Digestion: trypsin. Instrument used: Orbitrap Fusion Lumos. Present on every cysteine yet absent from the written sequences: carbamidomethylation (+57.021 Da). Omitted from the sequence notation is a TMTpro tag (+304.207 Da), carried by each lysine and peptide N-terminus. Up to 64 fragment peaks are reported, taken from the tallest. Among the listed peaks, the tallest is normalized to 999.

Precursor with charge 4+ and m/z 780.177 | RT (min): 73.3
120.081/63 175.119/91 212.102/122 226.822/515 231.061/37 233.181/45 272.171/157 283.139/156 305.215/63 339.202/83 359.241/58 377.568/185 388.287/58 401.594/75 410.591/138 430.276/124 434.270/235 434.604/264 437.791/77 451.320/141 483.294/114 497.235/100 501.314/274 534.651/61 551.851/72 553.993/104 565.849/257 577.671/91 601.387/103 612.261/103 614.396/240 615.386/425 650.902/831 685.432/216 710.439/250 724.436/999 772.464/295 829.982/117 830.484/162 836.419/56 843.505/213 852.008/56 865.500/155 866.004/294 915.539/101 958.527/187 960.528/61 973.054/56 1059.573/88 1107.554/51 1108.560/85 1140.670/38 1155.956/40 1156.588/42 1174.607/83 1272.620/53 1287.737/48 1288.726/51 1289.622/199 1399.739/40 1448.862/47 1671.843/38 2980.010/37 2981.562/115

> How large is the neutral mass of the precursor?
3116.679 Da = 4 × (m/z − 1.00728).

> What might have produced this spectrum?
KHAGQVAFPGGAVDDTDASAIAAALR (0.99)

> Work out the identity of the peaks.
120.081: immonium F
175.119: y1
212.102: internal PGG
231.061: internal DD
283.139: internal PGGA
305.215: cleaved tag
359.241: y3
377.568: b5^3
410.591: b6^3
430.276: y4
434.270: b7^3
434.604: b7^3 isotope
437.791: b2^2
483.294: b8^3
497.235: internal PGGAVD
501.314: y5
534.651: b10^3
565.849: b5^2
614.396: y6
615.386: b6^2
650.902: b7^2
685.432: y7
724.436: b8^2
772.464: y8
829.982: b11^2
830.484: b11^2 isotope
843.505: y9
865.500: b12^2
866.004: b12^2 isotope
958.527: y10
1059.573: y11
1156.588: y12-H2O
1174.607: y12
1272.620: y13-NH3
1289.622: y13

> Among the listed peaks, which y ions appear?
y1, y3, y4, y5, y6, y7, y8, y9, y10, y11, y12 and y13.

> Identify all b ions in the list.
b2, b5, b6, b7, b8, b10, b11 and b12.

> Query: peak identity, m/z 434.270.
m/z 434.270 = b7^3; the first 7 residues (KHAGQVA), charge 3+.

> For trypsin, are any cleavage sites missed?
1; cleavage was missed after K1.